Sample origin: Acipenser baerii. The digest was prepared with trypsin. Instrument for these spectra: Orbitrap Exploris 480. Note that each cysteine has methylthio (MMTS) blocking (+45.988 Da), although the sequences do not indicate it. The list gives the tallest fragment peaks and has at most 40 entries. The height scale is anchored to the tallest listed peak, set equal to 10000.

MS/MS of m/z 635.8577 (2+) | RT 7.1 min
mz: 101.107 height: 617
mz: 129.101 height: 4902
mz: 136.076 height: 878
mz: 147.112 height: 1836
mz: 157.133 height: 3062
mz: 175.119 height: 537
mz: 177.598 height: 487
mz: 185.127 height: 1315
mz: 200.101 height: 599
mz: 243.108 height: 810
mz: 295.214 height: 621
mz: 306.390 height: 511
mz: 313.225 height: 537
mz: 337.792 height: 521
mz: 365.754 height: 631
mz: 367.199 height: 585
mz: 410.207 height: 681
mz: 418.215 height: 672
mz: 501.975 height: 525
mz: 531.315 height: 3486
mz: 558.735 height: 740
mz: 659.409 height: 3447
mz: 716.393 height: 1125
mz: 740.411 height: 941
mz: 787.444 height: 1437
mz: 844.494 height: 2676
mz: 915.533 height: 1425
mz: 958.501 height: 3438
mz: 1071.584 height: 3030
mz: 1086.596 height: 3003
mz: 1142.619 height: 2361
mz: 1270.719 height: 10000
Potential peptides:
#1 KALGNAGQPSSIK	0.99
Modified residues: none
Molecular formula: C54H95N17O18
Precursor error: -2.6 ppm
Matched intensity: 61%
Bond coverage: 7 of 12
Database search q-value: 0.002
Cleavage: one end was not made by the enzyme
Fragment ions:
m/z 101.107: a1
m/z 129.101: y1-H2O
m/z 147.112: y1
m/z 243.108: internal-GNA
m/z 295.214: b3-H2O
m/z 313.225: b3
m/z 531.315: y5
m/z 716.393: y7
m/z 740.411: b8
m/z 787.444: y8
m/z 958.501: y10
m/z 1071.584: y11
m/z 1142.619: y12
m/z 1270.719: p